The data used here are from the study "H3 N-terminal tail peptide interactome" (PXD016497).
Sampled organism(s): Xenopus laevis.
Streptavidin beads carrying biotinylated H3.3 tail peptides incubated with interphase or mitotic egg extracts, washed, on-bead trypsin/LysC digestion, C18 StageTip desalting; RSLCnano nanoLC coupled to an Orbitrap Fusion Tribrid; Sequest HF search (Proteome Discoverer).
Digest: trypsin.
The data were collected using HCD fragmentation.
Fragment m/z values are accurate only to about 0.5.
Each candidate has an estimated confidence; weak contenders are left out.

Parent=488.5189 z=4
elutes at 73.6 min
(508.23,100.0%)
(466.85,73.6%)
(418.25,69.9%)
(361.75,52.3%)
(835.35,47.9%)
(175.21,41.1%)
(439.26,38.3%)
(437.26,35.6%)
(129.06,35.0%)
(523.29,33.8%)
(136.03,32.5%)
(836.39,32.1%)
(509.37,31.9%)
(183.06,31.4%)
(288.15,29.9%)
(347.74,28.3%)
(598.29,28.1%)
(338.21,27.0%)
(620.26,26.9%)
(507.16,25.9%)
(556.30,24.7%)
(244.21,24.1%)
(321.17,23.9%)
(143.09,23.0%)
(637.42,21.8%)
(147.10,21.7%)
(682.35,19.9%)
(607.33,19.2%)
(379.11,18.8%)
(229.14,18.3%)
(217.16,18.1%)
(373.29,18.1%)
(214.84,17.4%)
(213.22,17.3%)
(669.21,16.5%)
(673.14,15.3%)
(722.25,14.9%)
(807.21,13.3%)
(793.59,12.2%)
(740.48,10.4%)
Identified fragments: {"imm(Y)": 136.03, "y1": 175.21, "b5²⁺": 288.15, "y2-NH3": 321.17, "y2": 338.21, "b6²⁺": 361.75, "b7²⁺": 418.25, "y3": 437.26, "b8²⁺": 466.85, "y4": 508.23, "y4 isotope": 509.37, "b9²⁺": 523.29, "y5": 607.33, "b11²⁺": 637.42, "b12²⁺": 673.14, "b6": 722.25, "y7": 793.59, "b7": 835.35, "b7 isotope": 836.39}
Sequences that fit:
1. HVSHNFLPILDAVAVYR, very strong, 99%
Theoretical neutral mass: 1950.0476 Da | Share of listed intensity explained: 60% | Bond coverage: 12 of 16 | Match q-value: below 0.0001 | Observed mass: 1950.046 Da | Residues the ladder does not order: H1-N5